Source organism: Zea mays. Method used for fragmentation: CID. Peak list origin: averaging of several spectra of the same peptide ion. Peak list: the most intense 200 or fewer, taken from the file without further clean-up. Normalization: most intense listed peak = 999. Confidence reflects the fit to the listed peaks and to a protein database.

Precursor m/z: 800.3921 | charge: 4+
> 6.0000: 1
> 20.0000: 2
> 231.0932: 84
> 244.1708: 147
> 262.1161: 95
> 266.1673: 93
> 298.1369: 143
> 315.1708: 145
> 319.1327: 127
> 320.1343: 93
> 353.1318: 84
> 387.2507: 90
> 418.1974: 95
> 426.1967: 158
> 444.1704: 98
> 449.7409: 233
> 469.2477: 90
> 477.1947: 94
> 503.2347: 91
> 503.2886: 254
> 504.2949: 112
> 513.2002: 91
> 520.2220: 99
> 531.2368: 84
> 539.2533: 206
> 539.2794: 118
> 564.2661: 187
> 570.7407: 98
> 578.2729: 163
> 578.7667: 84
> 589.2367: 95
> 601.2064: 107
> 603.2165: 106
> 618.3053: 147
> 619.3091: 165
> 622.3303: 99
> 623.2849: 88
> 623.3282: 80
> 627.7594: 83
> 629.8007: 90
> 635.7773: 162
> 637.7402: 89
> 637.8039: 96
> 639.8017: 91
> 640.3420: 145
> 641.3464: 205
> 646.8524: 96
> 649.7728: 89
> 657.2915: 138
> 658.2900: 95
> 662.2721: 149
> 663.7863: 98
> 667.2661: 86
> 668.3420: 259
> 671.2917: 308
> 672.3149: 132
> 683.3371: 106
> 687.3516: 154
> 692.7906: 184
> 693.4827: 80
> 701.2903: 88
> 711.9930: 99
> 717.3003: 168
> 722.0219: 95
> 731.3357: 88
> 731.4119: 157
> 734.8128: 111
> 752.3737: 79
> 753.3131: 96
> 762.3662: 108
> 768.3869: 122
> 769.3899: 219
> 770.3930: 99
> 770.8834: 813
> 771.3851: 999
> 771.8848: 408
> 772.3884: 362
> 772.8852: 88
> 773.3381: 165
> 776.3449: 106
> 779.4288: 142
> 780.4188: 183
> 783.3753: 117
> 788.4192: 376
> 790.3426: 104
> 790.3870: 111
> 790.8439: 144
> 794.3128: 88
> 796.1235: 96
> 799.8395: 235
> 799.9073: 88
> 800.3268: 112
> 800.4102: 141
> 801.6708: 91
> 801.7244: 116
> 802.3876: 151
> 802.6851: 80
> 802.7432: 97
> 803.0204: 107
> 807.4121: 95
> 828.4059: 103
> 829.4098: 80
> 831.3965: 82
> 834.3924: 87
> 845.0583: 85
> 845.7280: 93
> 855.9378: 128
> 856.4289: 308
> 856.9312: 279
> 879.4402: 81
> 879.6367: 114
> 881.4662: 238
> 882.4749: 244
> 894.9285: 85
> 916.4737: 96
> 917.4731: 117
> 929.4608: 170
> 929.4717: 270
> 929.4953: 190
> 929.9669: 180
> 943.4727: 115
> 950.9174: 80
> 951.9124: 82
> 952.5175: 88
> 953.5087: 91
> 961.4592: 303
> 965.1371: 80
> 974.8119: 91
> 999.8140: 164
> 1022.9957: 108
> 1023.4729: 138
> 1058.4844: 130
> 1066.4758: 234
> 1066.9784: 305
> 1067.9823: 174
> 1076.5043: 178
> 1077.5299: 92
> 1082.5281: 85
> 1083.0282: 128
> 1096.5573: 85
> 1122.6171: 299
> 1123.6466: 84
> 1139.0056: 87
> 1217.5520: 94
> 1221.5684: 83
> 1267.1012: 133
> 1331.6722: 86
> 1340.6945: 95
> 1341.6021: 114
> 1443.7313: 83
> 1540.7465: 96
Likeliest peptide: GFNVLHPM[Oxidation]GWDAFGLPAEQYAIQTGTHPK - 80%; else GFNVLHPMGW[Oxidation]DAFGLPAEQYAIQTGTHPK - 20%
The doubt is over which residue is modified.
Fragment ions (best match): 244.17 -> y2, 539.28 -> y5, 640.34 -> y6, 768.39 -> y7, 881.47 -> y8, 952.52 -> y9, 622.33 -> y11++, 1443.73 -> y13, 1540.75 -> y14, 770.88 -> y14++, 855.94 -> y16++, 929.47 -> y17++, 1217.55 -> y22++, 319.13 -> b3, 418.20 -> b4, 668.34 -> b6, 578.27 -> b10++, 635.78 -> b11++, 1341.60 -> b12, 671.29 -> b12++, 773.34 -> b14++, 623.28 -> y6-NH3, 762.37 -> y14-NH3++, 662.27 -> b12-H2O++, 796.12 -> precursor-NH3++++, 298.14 -> internal PAE, 426.20 -> internal PAEQ, 603.22 -> internal PM[Oxidation]GWD, 578.77 -> b10++ iso1, 771.39 -> y14++ iso1, 771.88 -> y14++ iso2, 772.39 -> y14++ iso3, 882.47 -> y8 iso1, 929.97 -> y17++ iso1, 953.51 -> y9 iso1